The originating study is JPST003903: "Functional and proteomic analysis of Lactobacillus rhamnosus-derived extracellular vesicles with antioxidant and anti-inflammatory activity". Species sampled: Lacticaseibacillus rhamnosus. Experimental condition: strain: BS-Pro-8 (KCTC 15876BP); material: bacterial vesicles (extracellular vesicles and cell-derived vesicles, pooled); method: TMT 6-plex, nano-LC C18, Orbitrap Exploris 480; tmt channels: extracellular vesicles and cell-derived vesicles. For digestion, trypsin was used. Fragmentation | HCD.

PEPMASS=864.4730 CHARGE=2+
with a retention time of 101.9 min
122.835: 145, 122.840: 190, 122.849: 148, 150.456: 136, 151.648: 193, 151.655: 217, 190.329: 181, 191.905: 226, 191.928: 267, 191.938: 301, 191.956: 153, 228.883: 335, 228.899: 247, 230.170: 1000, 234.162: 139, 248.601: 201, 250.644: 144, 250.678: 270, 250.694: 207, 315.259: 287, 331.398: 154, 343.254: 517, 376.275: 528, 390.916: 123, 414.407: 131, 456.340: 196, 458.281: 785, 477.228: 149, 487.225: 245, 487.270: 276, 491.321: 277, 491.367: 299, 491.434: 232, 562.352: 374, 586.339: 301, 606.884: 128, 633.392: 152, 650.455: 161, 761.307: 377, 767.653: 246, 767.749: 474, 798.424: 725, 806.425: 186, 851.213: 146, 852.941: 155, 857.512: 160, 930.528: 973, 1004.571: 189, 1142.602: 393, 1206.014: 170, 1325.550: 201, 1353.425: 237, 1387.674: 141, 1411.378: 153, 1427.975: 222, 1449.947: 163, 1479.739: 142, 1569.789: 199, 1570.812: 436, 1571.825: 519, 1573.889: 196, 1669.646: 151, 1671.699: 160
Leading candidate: [TMT6plex]-IDQPDPEAAWK[TMT6plex]
Estimated confidence: confident, 99%
Alternatives: -
Modifications: a TMT 6/10/11-plex tag on the N-terminus and a TMT 6/10/11-plex tag on K11
Mass error: +1.1 ppm
Explained intensity: 35%
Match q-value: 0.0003
Neutral mass: 1726.931 Da
Residues the ladder does not order: P4-D5, P6-A8
Peak labels:
122.835: 145 none, 122.840: 190 none, 122.849: 148 none, 150.456: 136 none, 151.648: 193 none, 151.655: 217 none, 190.329: 181 none, 191.905: 226 none, 191.928: 267 none, 191.938: 301 none, 191.956: 153 none, 228.883: 335 none, 228.899: 247 none, 230.170: 1000 intact tag, 234.162: 139 none, 248.601: 201 none, 250.644: 144 none, 250.678: 270 none, 250.694: 207 none, 315.259: 287 a1, 331.398: 154 none, 343.254: 517 b1, 376.275: 528 y1, 390.916: 123 none, 414.407: 131 none, 456.340: 196 none, 458.281: 785 b2, 477.228: 149 none, 487.225: 245 none, 487.270: 276 none, 491.321: 277 none, 491.367: 299 none, 491.434: 232 none, 562.352: 374 y2, 586.339: 301 b3, 606.884: 128 none, 633.392: 152 y3, 650.455: 161 none, 761.307: 377 none, 767.653: 246 none, 767.749: 474 none, 798.424: 725 b5, 806.425: 186 none, 851.213: 146 none, 852.941: 155 none, 857.512: 160 none, 930.528: 973 y6, 1004.571: 189 none, 1142.602: 393 y8, 1206.014: 170 none, 1325.550: 201 none, 1353.425: 237 none, 1387.674: 141 none, 1411.378: 153 none, 1427.975: 222 none, 1449.947: 163 none, 1479.739: 142 none, 1569.789: 199 none, 1570.812: 436 none, 1571.825: 519 none, 1573.889: 196 none, 1669.646: 151 none, 1671.699: 160 none